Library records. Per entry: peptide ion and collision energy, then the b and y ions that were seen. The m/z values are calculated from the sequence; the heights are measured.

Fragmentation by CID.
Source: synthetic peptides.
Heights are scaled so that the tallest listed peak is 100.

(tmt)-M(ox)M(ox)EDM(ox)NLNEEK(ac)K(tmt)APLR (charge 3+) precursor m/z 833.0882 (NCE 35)
377.2056 <6> = b1
385.2558 <13> = y3
407.2790 <5> = y5(2+)
456.2929 <10> = y4
492.3318 <36> = y6(2+)
524.2410 <2> = b2
556.8531 <33> = y7(2+)
621.3744 <7> = y8(2+)
653.2836 <5> = b3
678.3959 <12> = y9(2+)
734.9379 <11> = y10(2+)
768.3105 <30> = b4
842.8569 <2> = b11(2+)
865.4771 <100> = y12(2+)
915.3459 <4> = b5
922.9905 <16> = y13(2+)
983.6563 <5> = y6
987.5118 <5> = y14(2+)
1021.4859 <13> = b12(2+)
1029.3889 <15> = b6
1057.0044 <11> = b13(2+)
1061.0295 <10> = y15(2+)
1112.6989 <5> = y7
1142.4729 <4> = b7
1162.0729 <8> = b15(2+)
1241.7415 <3> = y8
1256.5159 <2> = b8
1355.7844 <3> = y9
1385.5585 <2> = b9
1468.8685 <1> = y10
1514.6011 <1> = b10

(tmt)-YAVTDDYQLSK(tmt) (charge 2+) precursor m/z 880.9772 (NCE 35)
376.2757 <26> = y1
393.2336 <41> = b1
463.3078 <42> = y2
464.2707 <72> = b2
563.3391 <58> = b3
576.3918 <30> = y3
649.3455 <3> = y9(2+)
664.3867 <18> = b4
704.4504 <17> = y4
779.4137 <97> = b5
867.5137 <100> = y5
894.4406 <87> = b6
982.5406 <74> = y6
1057.5039 <12> = b7
1097.5676 <26> = y7
1185.5625 <24> = b8
1198.6154 <73> = y8
1297.6837 <33> = y9
1298.6466 <54> = b9
1368.7208 <36> = y10
1385.6786 <15> = b10

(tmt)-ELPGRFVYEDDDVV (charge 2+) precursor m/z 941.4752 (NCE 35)
359.2128 <4> = b1
472.2969 <4> = b2
514.8082 <2> = b7(2+)
596.3398 <4> = b8(2+)
628.7933 <15> = y10(2+)
660.8611 <8> = b9(2+)
718.3746 <33> = b10(2+)
775.8881 <33> = b11(2+)
782.4722 <2> = b5
833.4016 <100> = b12(2+)
882.9357 <25> = b13(2+)
1028.6090 <3> = b7
1191.6724 <1> = b8
1320.7150 <1> = b9
1410.6536 <5> = y12
1523.7377 <2> = y13

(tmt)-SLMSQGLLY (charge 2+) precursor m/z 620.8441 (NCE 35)
182.0812 <13> = y1
295.1652 <40> = y2
408.2493 <33> = y3
430.2863 <20> = b2
465.2708 <27> = y4
561.3268 <27> = b3
593.3293 <13> = y5
776.4174 <13> = b5
833.4388 <7> = b6
946.5229 <100> = b7
1059.6069 <53> = b8

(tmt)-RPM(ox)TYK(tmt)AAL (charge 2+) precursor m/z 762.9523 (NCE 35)
386.2713 <2> = b1
697.4050 <2> = b8(2+)
731.4072 <100> = b4
1139.6332 <1> = y8

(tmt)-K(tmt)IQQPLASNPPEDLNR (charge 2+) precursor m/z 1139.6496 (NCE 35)
402.2459 <16> = y3
517.2729 <15> = y4
587.4281 <25> = b1
646.3155 <3> = y5
661.8386 <1> = y12(2+)
700.5121 <15> = b2
719.9427 <7> = b9(2+)
725.8679 <3> = y13(2+)
743.3682 <8> = y6
768.4691 <3> = b10(2+)
816.9955 <3> = b11(2+)
828.5707 <24> = b3
840.4210 <81> = y7
846.4392 <5> = y15(2+)
881.5168 <7> = b12(2+)
939.0303 <8> = b13(2+)
954.4639 <13> = y8
956.6293 <53> = b4
995.5723 <4> = b14(2+)
1041.4960 <19> = y9
1052.5938 <11> = b15(2+)
1053.6821 <3> = b5
1112.5331 <27> = y10
1166.7661 <11> = b6
1225.6172 <5> = y11
1237.8032 <21> = b7
1322.6699 <43> = y12
1324.8353 <12> = b8
1438.8782 <100> = b9
1450.7285 <5> = y13
1535.9310 <4> = b10
1578.7871 <12> = y14
1691.8711 <25> = y15
1762.0264 <9> = b12
1877.0533 <32> = b13

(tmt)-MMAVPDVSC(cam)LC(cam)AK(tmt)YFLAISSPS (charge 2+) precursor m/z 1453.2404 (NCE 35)
490.2508 <1> = y5
492.2512 <14> = b2
563.2883 <32> = b3
662.3567 <57> = b4
874.4364 <22> = b6
923.4756 <2> = y14(2+)
961.4922 <13> = b13(2+)
966.9917 <2> = y15(2+)
973.5048 <7> = b7
1016.5259 <2> = y16(2+)
1043.0239 <22> = b14(2+)
1060.5369 <5> = b8
1074.0393 <3> = y17(2+)
1116.5581 <32> = b15(2+)
1122.5658 <2> = y18(2+)
1173.1001 <29> = b16(2+)
1207.6185 <7> = y20(2+)
1208.6187 <100> = b17(2+)
1220.5675 <5> = b9
1265.1608 <79> = b18(2+)
1273.1388 <5> = y21(2+)
1308.6768 <20> = b19(2+)
1333.6516 <18> = b10
1341.7616 <6> = y10
1352.1927 <12> = b20(2+)
1400.7191 <16> = b21(2+)
1412.7987 <11> = y11
1493.6823 <3> = b11
1564.7194 <4> = b12
1572.8293 <3> = y12
1685.9135 <2> = y13
1845.9441 <3> = y14
1921.9772 <5> = b13
1932.9761 <4> = y15

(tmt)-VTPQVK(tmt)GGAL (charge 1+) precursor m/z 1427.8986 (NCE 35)
430.2863 <3> = b2
655.3976 <11> = b4
674.4398 <17> = y5
754.4661 <15> = b5
773.5082 <9> = y6
901.5668 <3> = y7
998.6196 <100> = y8
1099.6672 <53> = y9
1111.7240 <70> = b6
1168.7454 <20> = b7
1225.7668 <23> = b8
1296.8040 <53> = b9

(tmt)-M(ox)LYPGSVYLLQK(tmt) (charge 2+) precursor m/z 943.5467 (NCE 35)
376.2757 <9> = y1
377.2056 <9> = b1
490.2897 <11> = b2
504.3343 <10> = y2
617.4184 <12> = y3
653.3530 <41> = b3
698.9055 <1> = y10(2+)
730.5024 <7> = y4
893.5658 <14> = y5
894.4592 <7> = b6
992.6342 <5> = y6
993.5276 <6> = b7
1079.6663 <3> = y7
1136.6876 <5> = y8
1156.5909 <4> = b8
1233.7405 <100> = y9
1269.6750 <5> = b9
1382.7592 <5> = b10
1396.8037 <18> = y10
1509.8878 <12> = y11
1510.8177 <10> = b11

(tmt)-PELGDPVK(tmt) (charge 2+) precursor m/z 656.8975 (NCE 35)
376.2757 <12> = y1
456.2656 <10> = b2
569.3496 <6> = b3
572.3969 <100> = y3
626.3711 <2> = b4
687.4238 <1> = y4
741.3980 <100> = b5
744.4453 <5> = y5
857.5294 <5> = y6
937.5192 <3> = b7

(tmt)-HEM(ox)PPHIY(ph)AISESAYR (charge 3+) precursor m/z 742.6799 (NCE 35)
248.6293 <11> = y4(2+)
313.1506 <6> = y5(2+)
322.1572 <6> = b3(2+)
338.1823 <5> = y2
367.2291 <12> = b1
370.6836 <3> = b4(2+)
409.2194 <5> = y3
413.2087 <2> = y7(2+)
419.2100 <3> = b5(2+)
448.7273 <3> = y8(2+)
487.7394 <46> = b6(2+)
496.2717 <66> = b2
544.2814 <12> = b7(2+)
570.2421 <4> = y9(2+)
625.2940 <23> = y5
626.7841 <25> = y10(2+)
643.3071 <48> = b3
665.7963 <29> = b8(2+)
695.3135 <33> = y11(2+)
701.3148 <41> = b9(2+)
712.3260 <76> = y6
743.8400 <1> = y12(2+)
757.8569 <12> = b10(2+)
792.3663 <100> = y13(2+)
801.3729 <6> = b11(2+)
825.4101 <24> = y7
837.4127 <3> = b5
865.8840 <13> = y14(2+)
896.4472 <28> = y8
909.4102 <5> = b13(2+)
930.4053 <5> = y15(2+)
944.9288 <9> = b14(2+)
974.4716 <17> = b6
1026.4604 <20> = b15(2+)
1087.5557 <3> = b7
1139.4769 <42> = y9
1252.5609 <25> = y10
1330.5853 <4> = b8
1389.6199 <4> = y11
1486.6726 <2> = y12
1583.7253 <2> = y13